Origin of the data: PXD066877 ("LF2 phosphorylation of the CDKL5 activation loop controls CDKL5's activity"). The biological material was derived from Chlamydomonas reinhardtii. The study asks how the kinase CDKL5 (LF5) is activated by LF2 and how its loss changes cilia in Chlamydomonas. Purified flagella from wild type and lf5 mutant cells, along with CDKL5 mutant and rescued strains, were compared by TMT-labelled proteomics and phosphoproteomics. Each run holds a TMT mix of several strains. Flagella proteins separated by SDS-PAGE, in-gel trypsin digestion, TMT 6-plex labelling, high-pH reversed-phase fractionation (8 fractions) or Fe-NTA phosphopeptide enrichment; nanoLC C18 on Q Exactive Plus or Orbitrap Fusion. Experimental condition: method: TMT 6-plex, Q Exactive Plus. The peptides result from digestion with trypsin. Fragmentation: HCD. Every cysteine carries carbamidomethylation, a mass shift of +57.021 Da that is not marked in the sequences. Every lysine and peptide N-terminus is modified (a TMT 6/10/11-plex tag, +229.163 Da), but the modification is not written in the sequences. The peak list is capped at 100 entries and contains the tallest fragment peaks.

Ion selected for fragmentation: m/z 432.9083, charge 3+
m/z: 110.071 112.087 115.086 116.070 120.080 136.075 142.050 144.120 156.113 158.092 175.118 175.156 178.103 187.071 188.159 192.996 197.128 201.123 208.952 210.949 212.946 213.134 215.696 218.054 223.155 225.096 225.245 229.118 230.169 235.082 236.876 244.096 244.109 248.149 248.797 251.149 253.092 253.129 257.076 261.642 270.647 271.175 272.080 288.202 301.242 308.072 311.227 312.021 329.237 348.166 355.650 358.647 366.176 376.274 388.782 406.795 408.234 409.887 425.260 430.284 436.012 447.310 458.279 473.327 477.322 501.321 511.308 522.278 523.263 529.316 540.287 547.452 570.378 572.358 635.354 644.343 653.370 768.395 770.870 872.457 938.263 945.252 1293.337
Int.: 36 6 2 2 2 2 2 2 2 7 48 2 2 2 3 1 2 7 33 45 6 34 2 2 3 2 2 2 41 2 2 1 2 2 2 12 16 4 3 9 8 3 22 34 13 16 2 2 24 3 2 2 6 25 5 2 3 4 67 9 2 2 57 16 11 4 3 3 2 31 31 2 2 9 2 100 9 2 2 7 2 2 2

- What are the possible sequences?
  1) VEADLN(deam)HLR	99%

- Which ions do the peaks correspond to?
  110.071  imm(H)
112.087  imm(R-NH3)
158.092  y(1)-NH3
175.118  y(1)
187.071  internal AD
201.123  internal DL-CO
213.134  y(3) 2+
223.155  internal HL-CO
225.096  internal N(deam)H-CO
229.118  internal DL
230.169  whole tag
251.149  internal HL
253.092  internal N(deam)H
270.647  y(4) 2+
271.175  y(2)-NH3
288.202  y(2)
301.242  a(1)
329.237  b(1)
366.176  internal LN(deam)H
408.234  y(3)-NH3
425.260  y(3)
430.284  a(2)
458.279  b(2)
501.321  a(3)
511.308  b(3)-H2O
522.278  y(4)-H2O
523.263  y(4)-NH3
529.316  b(3)
540.287  y(4)
644.343  b(4)
653.370  y(5)
768.395  y(6)
872.457  b(6)